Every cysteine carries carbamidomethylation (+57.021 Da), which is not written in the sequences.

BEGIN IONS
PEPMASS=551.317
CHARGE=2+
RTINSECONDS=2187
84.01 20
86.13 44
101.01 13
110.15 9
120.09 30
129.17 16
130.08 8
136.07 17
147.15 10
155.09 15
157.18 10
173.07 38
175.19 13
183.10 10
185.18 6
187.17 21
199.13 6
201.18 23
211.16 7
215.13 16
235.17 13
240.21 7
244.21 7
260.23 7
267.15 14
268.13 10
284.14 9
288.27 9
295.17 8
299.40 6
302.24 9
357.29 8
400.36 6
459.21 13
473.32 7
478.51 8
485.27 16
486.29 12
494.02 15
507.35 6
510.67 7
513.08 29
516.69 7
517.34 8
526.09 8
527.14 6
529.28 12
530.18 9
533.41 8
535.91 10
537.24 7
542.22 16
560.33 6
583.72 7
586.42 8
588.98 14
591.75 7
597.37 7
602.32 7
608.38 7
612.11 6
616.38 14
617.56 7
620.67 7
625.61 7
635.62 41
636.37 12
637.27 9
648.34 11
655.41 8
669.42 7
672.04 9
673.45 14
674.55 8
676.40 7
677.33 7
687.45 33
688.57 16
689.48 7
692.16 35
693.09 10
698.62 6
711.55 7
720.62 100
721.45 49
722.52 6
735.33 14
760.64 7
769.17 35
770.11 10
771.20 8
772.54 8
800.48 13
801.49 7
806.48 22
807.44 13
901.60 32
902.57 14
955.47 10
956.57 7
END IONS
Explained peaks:
m/z 86.13: imm. L/I
m/z 157.18: y1-H2O
m/z 173.07: a2
m/z 175.19: y1
m/z 183.10: b2-H2O
m/z 201.18: b2
m/z 284.14: b3-H2O
m/z 302.24: b3
m/z 529.28: y5
m/z 542.22: precursor-H2O^2+
m/z 616.38: y6
m/z 617.56: y6 M+1
m/z 669.42: y7-H2O
m/z 687.45: y7
m/z 688.57: y7 M+1
m/z 800.48: y8
m/z 801.49: y8 M+1
m/z 901.60: y9
m/z 902.57: y9 M+1
Matches:
1. TVTLASPVGTR (confident)
PTMs: none | Elemental formula: C47H84N14O16 | Calculated monoisotopic mass: 1100.6190 Da | Share of listed intensity explained: 24% | Bond coverage: 6 of 10 | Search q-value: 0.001 | Taxon: Toxoplasma gondii | Neutral mass: 1100.619 Da | Stretches of unproven order: T1-V2, P7-T10

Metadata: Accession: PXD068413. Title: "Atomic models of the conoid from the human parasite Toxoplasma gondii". Taxon: Toxoplasma gondii. Cleavage enzyme: trypsin. The peptides were measured on Orbitrap Eclipse. Fragment tolerance: 0.5 m/z.